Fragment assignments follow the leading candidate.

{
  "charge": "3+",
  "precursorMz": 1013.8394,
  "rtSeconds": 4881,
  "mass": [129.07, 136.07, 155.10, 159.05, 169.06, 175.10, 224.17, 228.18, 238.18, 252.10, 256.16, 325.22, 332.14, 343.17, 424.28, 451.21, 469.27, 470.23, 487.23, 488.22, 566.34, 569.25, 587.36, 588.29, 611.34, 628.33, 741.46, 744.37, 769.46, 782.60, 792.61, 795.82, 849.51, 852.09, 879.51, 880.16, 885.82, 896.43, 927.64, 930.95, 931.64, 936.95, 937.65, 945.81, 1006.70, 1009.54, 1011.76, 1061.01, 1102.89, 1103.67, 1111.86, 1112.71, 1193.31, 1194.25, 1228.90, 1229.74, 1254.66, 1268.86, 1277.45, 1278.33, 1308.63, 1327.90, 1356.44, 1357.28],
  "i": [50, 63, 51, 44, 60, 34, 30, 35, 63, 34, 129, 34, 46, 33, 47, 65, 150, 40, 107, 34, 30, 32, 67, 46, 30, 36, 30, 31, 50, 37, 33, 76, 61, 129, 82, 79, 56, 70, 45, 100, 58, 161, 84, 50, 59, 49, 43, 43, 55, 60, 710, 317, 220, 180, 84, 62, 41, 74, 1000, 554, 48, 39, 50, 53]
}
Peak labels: {"y21++": 1277.45, "y18++": 1111.86, "y19++": 1193.31, "y24+++": 936.95, "b6-H2O": 469.27, "y21+++": 852.09, "b6": 487.23, "y24-H2O+++": 930.95, "y20++": 1228.90, "y22-H2O+++": 879.51, "immonium Y": 136.07, "y16++": 1006.70, "y23++": 1356.44, "y10": 1308.63, "b6-H2O M+1": 470.23, "y22++": 1327.90, "y5-NH3": 628.33, "b6 M+1": 488.22, "y9++": 611.34}
Ranked matches: {"SGSPGTPAYPLSDLLFQSYQERELQQK": "high"}
Modifications: none; Formula: C135H207N35O45; Theoretical neutral mass: 3038.4985 Da; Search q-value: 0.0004; Protein: Coiled-coil domain-containing protein 97 (Ccdc97, Q9DBT3); Location: 210-236

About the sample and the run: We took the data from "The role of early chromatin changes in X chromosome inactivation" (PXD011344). Source species: Mus musculus. The sample: strain: TX1072 female embryonic stem cell line or derived clone; material: embryonic stem cell nuclear extract; extract: anti-FLAG immunoprecipitation, on-bead digest. Enzyme used for proteolysis: trypsin. Instrument: Orbitrap Fusion (fragmentation by HCD). Fragment masses are of low resolution, good to about 0.5 m/z.